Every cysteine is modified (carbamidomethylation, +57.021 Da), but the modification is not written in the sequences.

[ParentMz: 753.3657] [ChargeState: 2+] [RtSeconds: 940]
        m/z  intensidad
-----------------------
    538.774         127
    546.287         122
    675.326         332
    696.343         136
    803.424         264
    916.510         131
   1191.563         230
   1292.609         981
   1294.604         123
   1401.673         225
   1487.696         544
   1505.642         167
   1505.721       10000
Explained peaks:
546.29,y4
675.33,y5 +E
803.42,y6 +K
916.51,y7 +L
538.77,y8^2 +C
1191.56,y9 +D
1292.61,y10 +T
696.34,y11^2 +V
1505.72,parent
First choice: NVTDCLKEELER (confidence 99%)
Modified residues: only the fixed ones
Formula: C61H104N18O24S
Precursor error: -1.5 ppm
Cleavages seen: 8 of 11
Source protein: Sulfate transporter/antisigma-factor antagonist STAS (Amuc_1122, B2UR63)
Residues: 160-171
Residues the ladder does not order: E9-R12

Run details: Taxonomy: Akkermansia muciniphila ATCC BAA-835. Digestion was done with trypsin. The peptides were measured on timsTOF Pro.